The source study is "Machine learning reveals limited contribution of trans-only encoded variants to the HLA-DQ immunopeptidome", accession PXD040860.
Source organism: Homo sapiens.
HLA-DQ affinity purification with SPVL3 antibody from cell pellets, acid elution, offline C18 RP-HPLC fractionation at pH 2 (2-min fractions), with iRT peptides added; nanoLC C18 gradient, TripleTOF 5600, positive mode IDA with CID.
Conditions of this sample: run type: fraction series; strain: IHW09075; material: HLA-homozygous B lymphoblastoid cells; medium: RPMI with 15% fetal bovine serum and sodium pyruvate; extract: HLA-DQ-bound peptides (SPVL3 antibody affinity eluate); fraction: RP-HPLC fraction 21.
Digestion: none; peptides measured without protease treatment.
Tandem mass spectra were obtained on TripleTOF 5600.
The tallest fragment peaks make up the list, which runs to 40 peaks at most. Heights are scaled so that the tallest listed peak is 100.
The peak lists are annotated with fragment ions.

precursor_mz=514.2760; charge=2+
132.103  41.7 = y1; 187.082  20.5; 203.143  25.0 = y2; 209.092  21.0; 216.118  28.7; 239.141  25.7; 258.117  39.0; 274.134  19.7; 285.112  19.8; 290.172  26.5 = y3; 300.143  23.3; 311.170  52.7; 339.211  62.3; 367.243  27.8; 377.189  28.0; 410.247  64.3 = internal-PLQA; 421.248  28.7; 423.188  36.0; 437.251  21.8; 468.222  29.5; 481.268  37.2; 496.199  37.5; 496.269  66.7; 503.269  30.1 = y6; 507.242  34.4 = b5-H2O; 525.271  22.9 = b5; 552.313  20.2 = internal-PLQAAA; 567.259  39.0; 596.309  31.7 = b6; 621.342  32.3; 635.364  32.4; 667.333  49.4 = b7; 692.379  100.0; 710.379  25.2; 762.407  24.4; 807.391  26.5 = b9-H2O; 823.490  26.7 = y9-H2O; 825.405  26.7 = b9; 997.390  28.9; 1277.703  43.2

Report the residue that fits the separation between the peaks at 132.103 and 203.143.
The interval measures 71.040 and matches alanine (A), residue mass 71.037.

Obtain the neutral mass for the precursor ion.
1026.537 Da, obtained as 2 × (m/z − 1.00728).

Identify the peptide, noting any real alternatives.
GEPLQAAASAL
Reliability: confident

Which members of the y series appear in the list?
y1, y2, y3 and y6.

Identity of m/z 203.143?
The ion at m/z 203.143 is y2, corresponding to the last 2 residues (AL), charge 1+.